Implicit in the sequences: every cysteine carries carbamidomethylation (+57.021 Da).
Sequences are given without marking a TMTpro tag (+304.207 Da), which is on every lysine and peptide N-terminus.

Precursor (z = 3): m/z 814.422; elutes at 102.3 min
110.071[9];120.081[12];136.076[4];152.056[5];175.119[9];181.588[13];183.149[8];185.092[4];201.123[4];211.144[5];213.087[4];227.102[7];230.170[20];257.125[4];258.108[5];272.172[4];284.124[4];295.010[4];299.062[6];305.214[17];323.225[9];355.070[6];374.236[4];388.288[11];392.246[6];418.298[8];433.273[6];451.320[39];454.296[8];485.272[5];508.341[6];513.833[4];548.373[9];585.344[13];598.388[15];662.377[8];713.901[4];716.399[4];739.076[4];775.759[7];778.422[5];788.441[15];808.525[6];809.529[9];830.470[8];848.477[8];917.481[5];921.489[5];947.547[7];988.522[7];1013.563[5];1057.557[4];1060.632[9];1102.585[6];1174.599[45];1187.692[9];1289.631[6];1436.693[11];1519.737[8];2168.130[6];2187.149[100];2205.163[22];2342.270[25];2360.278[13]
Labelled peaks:
mz,ion
485.272,y4
788.441,y6 +FR
917.481,y7 +E
988.522,y8 +A
1174.599,y9 +W
1289.631,y10 +D
1436.693,y11 +F
392.246,b1 +S
257.125,y2-H2O
258.108,y2-NH3
1519.737,y12-H3PO4
454.296,b3-H3PO4++
585.344,b5-H3PO4++
713.901,b7-H3PO4++
778.422,b8-H3PO4++
120.081,Imm-F
305.214,intact tag
Ranked matches:
1) SKT[Phospho]FDWAEFRPIQQ (prob. 85%)
2) S[Phospho]KTFDWAEFRPIQQ (prob. 15%)
Too few site-determining ions to place the modification firmly.
PTMs: phosphorylation on T3
Elemental formula: C97[13C]14H168N23[15N]4O32P
Observed mass: 2440.244 Da
Specificity: one end was not made by the enzyme
Order not fixed by the main ion series: K2-T3, F9-R10, P11-Q14

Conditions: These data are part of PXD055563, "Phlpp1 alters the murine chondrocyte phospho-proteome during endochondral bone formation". The sample under study is from Mus musculus. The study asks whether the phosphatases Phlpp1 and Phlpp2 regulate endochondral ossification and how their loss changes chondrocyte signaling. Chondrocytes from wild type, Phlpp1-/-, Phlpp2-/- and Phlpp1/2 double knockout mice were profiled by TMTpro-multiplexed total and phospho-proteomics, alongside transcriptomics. Conditions of this sample: material: chondrocytes; extract: phosphopeptide enriched (Fe-NTA); fraction: 05. Protease used: trypsin. Which instrument? Orbitrap Fusion Lumos.